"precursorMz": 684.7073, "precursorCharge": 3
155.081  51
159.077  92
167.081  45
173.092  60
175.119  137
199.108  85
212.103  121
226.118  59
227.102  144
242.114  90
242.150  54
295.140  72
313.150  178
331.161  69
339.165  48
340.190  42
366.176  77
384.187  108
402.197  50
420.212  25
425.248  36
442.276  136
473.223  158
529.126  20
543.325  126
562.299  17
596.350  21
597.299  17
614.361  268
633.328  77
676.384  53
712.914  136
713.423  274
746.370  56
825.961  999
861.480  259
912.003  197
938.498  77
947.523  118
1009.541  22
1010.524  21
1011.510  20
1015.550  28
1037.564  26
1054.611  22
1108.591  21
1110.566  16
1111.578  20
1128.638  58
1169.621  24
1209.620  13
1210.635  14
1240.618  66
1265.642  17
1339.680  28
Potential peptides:
  ASATAPEVRDLEVVATPVAR (almost certain)
Elemental formula: C88H150N26O30 | Error: -0.5 ppm | Share of listed intensity explained: 75% | Bond coverage: 12 of 19 | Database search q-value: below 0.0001 | Measured neutral mass: 2051.100 Da | Order not shown by the fragments: A1-S2, P6-E7, V8-L11, P17-A19
Peak identities: 825.96 (y15²⁺), 713.42 (y7), 614.36 (y6), 861.48 (y16²⁺), 912.00 (y17²⁺), 313.15 (b4-H2O), 227.10 (internal PE), 175.12 (y1), 712.91 (y13²⁺), 442.28 (y4), 543.33 (y5), 212.10 (b3-H2O), 947.52 (y18²⁺), 384.19 (b5-H2O), 159.08 (b2), 199.11 (internal TP), 331.16 (b4), 1240.62 (b12), 173.09 (internal AT), 155.08 (internal AT-H2O), 402.20 (b5), 425.25 (y4-NH3), 1339.68 (b13), 596.35 (y6-H2O), 1111.58 (b11), 597.30 (internal PEVRD)

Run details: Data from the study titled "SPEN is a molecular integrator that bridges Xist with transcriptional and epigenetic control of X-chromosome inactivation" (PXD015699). Sample: Mus musculus. The study asks how the Xist-binding protein SPEN mediates gene silencing during X-chromosome loss of activity in mouse embryos and embryonic stem cells. Proteomics after GFP-trap pull-down from nuclear extracts was used to identify protein partners of SPEN's SPOC domain. Experimental condition: material: nuclear extract; extract: GFP-trap immunoprecipitate. The protease here was trypsin. The mass spectrometer used was Q Exactive HF-X, with HCD as the fragmentation method.